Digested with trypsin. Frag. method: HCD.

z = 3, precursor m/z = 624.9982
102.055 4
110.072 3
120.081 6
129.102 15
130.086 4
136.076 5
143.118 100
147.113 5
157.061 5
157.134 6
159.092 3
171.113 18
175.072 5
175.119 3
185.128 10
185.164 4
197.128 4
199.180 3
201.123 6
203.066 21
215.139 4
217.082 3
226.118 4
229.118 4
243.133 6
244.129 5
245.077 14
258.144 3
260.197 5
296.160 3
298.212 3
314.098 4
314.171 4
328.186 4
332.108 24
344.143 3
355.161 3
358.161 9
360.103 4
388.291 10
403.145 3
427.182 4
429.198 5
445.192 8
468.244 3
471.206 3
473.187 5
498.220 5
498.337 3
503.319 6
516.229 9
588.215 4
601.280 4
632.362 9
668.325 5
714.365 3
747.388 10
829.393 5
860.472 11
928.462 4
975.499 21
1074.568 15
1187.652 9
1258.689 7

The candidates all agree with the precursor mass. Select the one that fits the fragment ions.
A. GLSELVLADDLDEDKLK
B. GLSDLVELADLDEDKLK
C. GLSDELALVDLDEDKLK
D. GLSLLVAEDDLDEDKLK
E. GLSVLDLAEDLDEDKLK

Option C, GLSDELALVDLDEDKLK.

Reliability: 99%
Ions assigned: 102.06 -> imm. E; 129.10 -> y1-18; 130.09 -> y1-17; 143.12 -> a2; 147.11 -> y1; 157.13 -> internal LA-28; 171.11 -> b2; 175.07 -> internal SD-28; 185.13 -> internal LA; 201.12 -> internal LS; 203.07 -> internal SD; 215.14 -> internal EL-28; 217.08 -> internal DE-28; 229.12 -> internal DL; 243.13 -> internal EL; 244.13 -> internal DK; 245.08 -> internal DE; 258.14 -> b3; 260.20 -> y2; 296.16 -> internal ELA-18; 298.21 -> internal LAL; 314.10 -> internal SDE-18; 314.17 -> internal ELA; 328.19 -> internal LVD; 332.11 -> internal SDE; 344.14 -> internal DLD; 355.16 -> b4-18; 358.16 -> internal DEL; 360.10 -> internal DED; 388.29 -> y3; 429.20 -> internal DELA; 445.19 -> internal LSDE; 473.19 -> internal DLDE; 503.32 -> y4; 632.36 -> y5; 668.33 -> b7-18; 747.39 -> y6; 860.47 -> y7; 975.50 -> y8; 1074.57 -> y9; 1187.65 -> y10; 1258.69 -> y11